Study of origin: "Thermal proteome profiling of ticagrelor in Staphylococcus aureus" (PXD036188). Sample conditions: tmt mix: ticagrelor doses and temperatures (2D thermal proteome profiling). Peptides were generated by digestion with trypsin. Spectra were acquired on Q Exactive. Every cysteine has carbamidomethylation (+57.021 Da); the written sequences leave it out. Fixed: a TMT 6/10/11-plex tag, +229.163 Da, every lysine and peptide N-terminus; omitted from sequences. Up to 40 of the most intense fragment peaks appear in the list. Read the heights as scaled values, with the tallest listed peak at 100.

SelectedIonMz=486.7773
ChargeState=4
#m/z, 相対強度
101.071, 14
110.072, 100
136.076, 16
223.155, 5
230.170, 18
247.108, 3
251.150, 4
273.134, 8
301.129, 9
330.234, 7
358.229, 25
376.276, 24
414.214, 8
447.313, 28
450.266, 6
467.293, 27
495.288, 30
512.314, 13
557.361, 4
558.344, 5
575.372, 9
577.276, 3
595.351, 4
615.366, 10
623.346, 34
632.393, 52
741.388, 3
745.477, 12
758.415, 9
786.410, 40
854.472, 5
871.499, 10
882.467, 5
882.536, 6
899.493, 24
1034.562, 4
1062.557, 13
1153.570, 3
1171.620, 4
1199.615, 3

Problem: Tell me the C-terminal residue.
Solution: K (lysine).

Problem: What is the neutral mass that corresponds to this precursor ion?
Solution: It is 1943.080 Da, since (m/z − 1.00728) × 4 gives that value.

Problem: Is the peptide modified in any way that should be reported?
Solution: No modifications to list.

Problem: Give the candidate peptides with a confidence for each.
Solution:
  QHQYIYHIGQAK, probability 0.99

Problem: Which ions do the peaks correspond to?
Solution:
110.07,imm H
632.39,y4
786.41,b4
623.35,b3
495.29,b2
447.31,y2
467.29,a2
358.23,b1
899.49,b5
376.28,y1
230.17,tag ion
136.08,imm Y
101.07,imm Q
1062.56,b6
745.48,y5
615.37,y4-NH3
871.50,a5
301.13,int(YH)
575.37,y3
758.42,a4
414.21,int(IYH)
273.13,int(YH-CO)
330.23,a1
882.54,y6
882.47,b5-NH3
558.34,y3-NH3
223.16,int(HI-CO)
557.36,y3-H2O
595.35,a3
1034.56,a6
1171.62,a7
251.15,int(HI)
1199.62,b7
577.28,int(YIYH)

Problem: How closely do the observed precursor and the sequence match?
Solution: Against the calculated m/z of 486.7769, the error is +0.9 ppm.